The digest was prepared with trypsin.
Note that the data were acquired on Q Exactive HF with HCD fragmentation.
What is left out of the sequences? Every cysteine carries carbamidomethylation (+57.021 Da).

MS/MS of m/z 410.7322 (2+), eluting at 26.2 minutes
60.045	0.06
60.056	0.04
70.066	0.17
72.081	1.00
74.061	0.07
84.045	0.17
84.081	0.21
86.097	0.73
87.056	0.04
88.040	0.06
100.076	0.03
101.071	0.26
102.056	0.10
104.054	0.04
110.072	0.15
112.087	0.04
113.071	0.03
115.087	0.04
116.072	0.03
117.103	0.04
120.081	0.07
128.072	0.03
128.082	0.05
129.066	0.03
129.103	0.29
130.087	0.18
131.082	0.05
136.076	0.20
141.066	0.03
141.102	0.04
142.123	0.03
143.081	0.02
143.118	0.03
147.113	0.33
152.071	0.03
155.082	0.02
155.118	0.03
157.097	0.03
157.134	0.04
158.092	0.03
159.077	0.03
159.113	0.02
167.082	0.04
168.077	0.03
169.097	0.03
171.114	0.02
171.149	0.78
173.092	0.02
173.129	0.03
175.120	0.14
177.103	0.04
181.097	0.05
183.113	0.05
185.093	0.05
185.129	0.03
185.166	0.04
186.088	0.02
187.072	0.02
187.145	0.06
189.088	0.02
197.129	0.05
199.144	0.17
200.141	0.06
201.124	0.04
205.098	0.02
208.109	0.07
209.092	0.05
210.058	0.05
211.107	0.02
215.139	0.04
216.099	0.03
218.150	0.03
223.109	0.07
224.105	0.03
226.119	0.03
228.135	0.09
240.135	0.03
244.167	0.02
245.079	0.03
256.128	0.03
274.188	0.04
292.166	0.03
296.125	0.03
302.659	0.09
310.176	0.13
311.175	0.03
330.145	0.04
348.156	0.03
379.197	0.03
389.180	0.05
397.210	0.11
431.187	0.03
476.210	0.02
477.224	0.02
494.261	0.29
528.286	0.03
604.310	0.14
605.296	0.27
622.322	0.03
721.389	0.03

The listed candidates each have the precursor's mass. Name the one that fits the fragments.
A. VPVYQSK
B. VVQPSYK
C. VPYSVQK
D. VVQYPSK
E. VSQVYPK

Final answer: B, VVQPSYK. Number of matched b and y ions: 3 for A, 7 for B, 3 for C, 5 for D and 3 for E.

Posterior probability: 0.99
Peaks accounted for: 147.113 = y1 | 310.176 = y2 | 397.210 = y3 | 494.261 = y4 | 622.322 = y5 | 721.389 = y6 | 199.144 = b2 | 129.103 = y1-H2O | 130.087 = y1-NH3 | 292.166 = y2-H2O | 379.197 = y3-H2O | 604.310 = y5-H2O | 605.296 = y5-NH3 | 302.659 = y5-H2O 2+ | 171.149 = a2 | 157.097 = int(PS-CO) | 167.082 = int(PS-H2O) | 185.093 = int(PS) | 200.141 = int(VQ-CO) | 226.119 = int(QP) | 228.135 = int(VQ) | 330.145 = int(PSY-H2O) | 348.156 = int(PSY) | 60.045 = imm(S) | 70.066 = imm(P) | 72.081 = imm(V) | 84.045 = imm(Q-NH3) | 84.081 = imm(K-NH3) | 101.071 = imm(Q) | 136.076 = imm(Y)